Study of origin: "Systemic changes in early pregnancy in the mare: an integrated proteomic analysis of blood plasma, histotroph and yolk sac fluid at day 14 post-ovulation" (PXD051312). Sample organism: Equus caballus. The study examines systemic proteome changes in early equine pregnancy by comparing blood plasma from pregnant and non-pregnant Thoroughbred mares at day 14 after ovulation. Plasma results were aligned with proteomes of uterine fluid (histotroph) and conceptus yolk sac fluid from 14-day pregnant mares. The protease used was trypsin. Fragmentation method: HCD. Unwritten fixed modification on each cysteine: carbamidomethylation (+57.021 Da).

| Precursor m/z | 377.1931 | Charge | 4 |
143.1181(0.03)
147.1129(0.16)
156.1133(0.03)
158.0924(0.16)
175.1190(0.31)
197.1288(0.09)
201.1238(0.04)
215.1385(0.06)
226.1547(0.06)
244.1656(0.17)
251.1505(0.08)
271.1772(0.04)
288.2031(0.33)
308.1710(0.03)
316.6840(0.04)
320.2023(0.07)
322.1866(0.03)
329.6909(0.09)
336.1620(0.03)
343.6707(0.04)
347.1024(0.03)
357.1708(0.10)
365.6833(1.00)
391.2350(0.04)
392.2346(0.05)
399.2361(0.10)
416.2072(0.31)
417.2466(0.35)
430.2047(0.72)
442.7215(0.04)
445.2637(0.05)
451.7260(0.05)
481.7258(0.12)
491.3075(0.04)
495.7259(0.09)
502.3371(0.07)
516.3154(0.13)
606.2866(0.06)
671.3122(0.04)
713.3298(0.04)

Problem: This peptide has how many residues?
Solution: 12 amino acid residues.

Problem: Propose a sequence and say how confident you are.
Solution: RSRNTDEMVELR
Posterior probability: 99%
Not ruled out: n/a

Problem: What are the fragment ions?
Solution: 175.1190 (y1 +R), 288.2031 (y2 +L), 417.2466 (y3 +E), 516.3154 (y4 +V), 308.1710 (b5++), 365.6833 (b6++ +D), 430.2047 (b7++ +E), 495.7259 (b8++ +M), 158.0924 (y1-NH3), 271.1772 (y2-NH3), 399.2361 (y3-H2O), 713.3298 (b6-NH3), 357.1708 (b6-NH3++)